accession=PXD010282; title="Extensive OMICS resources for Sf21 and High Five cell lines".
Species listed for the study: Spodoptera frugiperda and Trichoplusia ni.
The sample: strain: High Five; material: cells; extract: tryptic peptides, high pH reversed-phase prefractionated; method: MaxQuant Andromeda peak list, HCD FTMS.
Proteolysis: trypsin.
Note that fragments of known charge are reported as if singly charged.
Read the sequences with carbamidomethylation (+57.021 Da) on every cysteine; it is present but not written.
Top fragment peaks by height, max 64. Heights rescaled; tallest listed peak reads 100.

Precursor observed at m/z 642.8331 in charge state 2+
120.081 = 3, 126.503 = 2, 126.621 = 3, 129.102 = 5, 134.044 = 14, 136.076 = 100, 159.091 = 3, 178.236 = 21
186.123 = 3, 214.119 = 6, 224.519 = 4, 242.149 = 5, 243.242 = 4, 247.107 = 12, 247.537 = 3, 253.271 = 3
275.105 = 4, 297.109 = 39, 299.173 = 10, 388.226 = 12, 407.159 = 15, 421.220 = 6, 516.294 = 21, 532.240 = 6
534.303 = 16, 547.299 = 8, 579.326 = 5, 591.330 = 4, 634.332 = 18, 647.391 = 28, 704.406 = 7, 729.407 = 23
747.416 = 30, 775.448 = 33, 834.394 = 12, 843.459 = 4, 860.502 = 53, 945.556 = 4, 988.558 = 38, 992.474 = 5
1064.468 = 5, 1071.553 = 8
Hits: {"(+43.01)-GIPVHSLIQYD": "good, 90%"}
Elemental formula: C58H89N15O18; Precursor error: +0.5 ppm; Share of listed intensity explained: 68%; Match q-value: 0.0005; From protein: Adenine phosphoribosyltransferase (LOC113495849, A0A7E5VQS3); Location: 173-183; Order not shown by the fragments: G1-I2, P3-H5
Annotated peaks: 134.044 -> y1; 136.076 -> imm. Y; 186.123 -> a2; 214.119 -> b2; 242.149 -> int IQ; 297.109 -> y2; 407.159 -> y3-H2O; 421.220 -> int PVHS; 534.303 -> int PVHSL; 547.299 -> b5; 634.332 -> b6; 647.391 -> int PVHSLI; 729.407 -> b7-H2O; 747.416 -> b7; 860.502 -> b8; 988.558 -> b9; 1071.553 -> y9